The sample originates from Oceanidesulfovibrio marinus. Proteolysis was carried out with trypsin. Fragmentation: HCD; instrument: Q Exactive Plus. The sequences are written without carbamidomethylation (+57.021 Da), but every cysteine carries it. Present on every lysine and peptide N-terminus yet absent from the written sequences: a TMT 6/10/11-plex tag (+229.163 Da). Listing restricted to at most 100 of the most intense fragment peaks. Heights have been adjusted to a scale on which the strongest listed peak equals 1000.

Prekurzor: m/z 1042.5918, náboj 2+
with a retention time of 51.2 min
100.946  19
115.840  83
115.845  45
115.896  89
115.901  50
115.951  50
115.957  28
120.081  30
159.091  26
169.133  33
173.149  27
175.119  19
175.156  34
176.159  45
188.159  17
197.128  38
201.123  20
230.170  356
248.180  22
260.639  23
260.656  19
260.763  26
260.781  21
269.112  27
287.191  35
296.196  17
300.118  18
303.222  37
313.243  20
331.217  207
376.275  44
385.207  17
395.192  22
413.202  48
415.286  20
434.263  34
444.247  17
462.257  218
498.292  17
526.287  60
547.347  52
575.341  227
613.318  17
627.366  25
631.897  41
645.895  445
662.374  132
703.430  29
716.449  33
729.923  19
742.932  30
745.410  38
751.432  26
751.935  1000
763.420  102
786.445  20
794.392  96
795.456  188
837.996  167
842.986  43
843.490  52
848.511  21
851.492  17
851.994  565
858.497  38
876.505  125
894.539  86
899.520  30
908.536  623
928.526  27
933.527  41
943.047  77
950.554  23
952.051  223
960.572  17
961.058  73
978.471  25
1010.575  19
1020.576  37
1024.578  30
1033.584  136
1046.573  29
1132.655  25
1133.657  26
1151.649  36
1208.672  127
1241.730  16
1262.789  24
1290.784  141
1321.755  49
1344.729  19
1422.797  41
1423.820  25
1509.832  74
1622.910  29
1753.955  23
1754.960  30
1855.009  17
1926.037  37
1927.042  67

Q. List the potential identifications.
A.
1) TMLSTLGKPDSLISY (high, 99%)

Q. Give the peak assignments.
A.
- internal-LS, 201.123
- whole tag, 230.170
- y2, 269.112
- internal-PDS, 300.118
- a1, 303.222
- b1, 331.217
- internal-PDSL, 413.202
- internal-GK, 415.286
- a2, 434.263
- b2-H2O, 444.247
- b2, 462.257
- internal-PDSLI, 526.287
- a3, 547.347
- b3, 575.341
- internal-PDSLIS, 613.318
- internal-GKPD, 627.366
- b8 2+, 645.895
- b4, 662.374
- b10-H2O 2+, 742.932
- b5-H2O, 745.410
- b10 2+, 751.935
- b5, 763.420
- b11-H2O 2+, 786.445
- y7, 794.392
- b11 2+, 795.456
- b12-H2O 2+, 842.986
- b12-H2O 2+ M+1, 843.490
- a6, 848.511
- b12 2+, 851.994
- b6-H2O, 858.497
- b6, 876.505
- b13 2+, 908.536
- b7, 933.527
- b14-H2O 2+, 943.047
- b14 2+, 952.051
- p-H2O 2+, 1033.584
- y8, 1151.649
- y9, 1208.672
- a8, 1262.789
- b8, 1290.784
- y10, 1321.755
- y11, 1422.797
- y12, 1509.832
- y13, 1622.910
- y14, 1753.955
- y14 M+1, 1754.960

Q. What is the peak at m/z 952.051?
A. For m/z 952.051, the assignment is b14 2+: the first 14 residues (TMLSTLGKPDSLIS), charge 2+.

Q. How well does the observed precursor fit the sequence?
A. The calculated m/z comes out at 1042.5893, for an error of +2.4 ppm.

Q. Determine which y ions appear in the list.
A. y2, y7, y8, y9, y10, y11, y12, y13 and y14.